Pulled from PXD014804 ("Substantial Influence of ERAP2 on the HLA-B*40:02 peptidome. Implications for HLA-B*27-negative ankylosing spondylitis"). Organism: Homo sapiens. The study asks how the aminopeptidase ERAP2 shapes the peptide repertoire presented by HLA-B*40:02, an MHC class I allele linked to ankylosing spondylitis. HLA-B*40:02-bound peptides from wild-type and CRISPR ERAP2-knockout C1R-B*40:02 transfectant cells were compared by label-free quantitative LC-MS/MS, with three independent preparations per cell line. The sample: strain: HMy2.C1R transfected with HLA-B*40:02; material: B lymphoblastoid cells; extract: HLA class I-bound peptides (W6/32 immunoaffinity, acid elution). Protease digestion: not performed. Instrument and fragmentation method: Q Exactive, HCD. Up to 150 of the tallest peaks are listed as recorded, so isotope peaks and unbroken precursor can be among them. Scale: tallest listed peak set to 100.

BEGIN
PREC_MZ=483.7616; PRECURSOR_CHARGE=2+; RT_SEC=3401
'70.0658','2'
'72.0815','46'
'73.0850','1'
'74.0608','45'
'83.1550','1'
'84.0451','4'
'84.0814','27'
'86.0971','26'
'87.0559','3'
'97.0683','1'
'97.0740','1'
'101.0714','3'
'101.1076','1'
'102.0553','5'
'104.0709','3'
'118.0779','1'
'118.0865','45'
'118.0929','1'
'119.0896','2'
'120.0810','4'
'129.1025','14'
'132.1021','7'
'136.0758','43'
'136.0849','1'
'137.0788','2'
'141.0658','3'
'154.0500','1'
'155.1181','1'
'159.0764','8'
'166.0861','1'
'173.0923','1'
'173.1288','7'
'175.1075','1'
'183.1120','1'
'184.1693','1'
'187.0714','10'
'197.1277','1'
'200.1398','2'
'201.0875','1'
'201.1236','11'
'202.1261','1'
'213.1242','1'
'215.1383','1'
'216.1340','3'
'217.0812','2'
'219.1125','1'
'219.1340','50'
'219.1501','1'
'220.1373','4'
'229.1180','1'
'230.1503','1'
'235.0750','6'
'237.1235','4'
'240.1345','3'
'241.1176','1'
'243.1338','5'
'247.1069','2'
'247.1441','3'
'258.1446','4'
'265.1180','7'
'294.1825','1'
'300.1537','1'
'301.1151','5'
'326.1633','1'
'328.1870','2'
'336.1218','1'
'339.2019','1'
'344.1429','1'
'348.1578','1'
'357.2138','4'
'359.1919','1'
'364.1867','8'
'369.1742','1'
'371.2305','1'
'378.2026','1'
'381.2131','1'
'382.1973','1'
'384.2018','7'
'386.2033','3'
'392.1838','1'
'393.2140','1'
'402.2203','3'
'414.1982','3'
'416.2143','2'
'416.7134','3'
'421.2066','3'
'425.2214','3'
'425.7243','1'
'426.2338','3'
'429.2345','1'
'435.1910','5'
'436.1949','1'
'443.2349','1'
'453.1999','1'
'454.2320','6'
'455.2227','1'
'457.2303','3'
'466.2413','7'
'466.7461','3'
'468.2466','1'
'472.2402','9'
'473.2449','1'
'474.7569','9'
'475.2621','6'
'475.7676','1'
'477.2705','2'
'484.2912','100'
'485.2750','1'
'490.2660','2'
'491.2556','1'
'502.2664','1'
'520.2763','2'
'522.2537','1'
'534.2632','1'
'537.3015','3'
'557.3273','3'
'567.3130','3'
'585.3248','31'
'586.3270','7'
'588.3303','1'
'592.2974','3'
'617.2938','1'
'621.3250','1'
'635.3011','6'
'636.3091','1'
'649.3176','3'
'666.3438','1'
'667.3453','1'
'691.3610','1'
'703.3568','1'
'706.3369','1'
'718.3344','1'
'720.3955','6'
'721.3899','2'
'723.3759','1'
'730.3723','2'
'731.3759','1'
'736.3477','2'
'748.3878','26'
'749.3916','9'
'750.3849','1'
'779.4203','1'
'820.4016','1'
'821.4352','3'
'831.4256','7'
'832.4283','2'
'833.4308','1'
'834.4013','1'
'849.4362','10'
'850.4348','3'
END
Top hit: KEVDIYTV
Reliability: 99%
Formula: C44H71N9O15 | Error: +1.7 ppm | Bonds covered: 6 of 7 | Precursor neutral mass: 965.509 Da | Order not shown by the fragments: K1-E2
Labelled peaks:
72.0815,imm V
73.0850,imm V isotope
74.0608,imm T
84.0451,imm E-H2O
84.0814,imm K-NH3
86.0971,imm L/I
101.1076,a1
102.0553,imm E
118.0865,y1
119.0896,y1 isotope
136.0758,imm Y
137.0788,imm Y isotope
201.1236,y2-H2O
202.1261,y2-H2O isotope
219.1340,y2
220.1373,y2 isotope
229.1180,int. EV
230.1503,a2
237.1235,int. YT-CO
240.1345,b2-H2O
241.1176,b2-NH3
247.1069,int. YT-H2O
258.1446,b2
265.1180,int. YT
328.1870,int. VDI
339.2019,b3-H2O
344.1429,int. EVD
357.2138,b3
364.1867,y3-H2O
378.2026,int. IYT
382.1973,y3
392.1838,int. DIY
416.2143,b7-H2O++
425.2214,b7++
425.7243,b7++ isotope
454.2320,b4-H2O
457.2303,int. EVDI
472.2402,b4
473.2449,b4 isotope
474.7569,precursor-H2O++
475.2621,precursor-H2O++ isotope
475.7676,precursor-H2O++ 2nd isotope
477.2705,y4-H2O
557.3273,a5
567.3130,b5-H2O
585.3248,b5
586.3270,b5 isotope
592.2974,y5-H2O
691.3610,y6-H2O
720.3955,a6
730.3723,b6-H2O
731.3759,b6-H2O isotope
748.3878,b6
749.3916,b6 isotope
820.4016,y7-H2O
821.4352,a7
831.4256,b7-H2O
832.4283,b7-H2O isotope
833.4308,b7-H2O 2nd isotope
849.4362,b7
850.4348,b7 isotope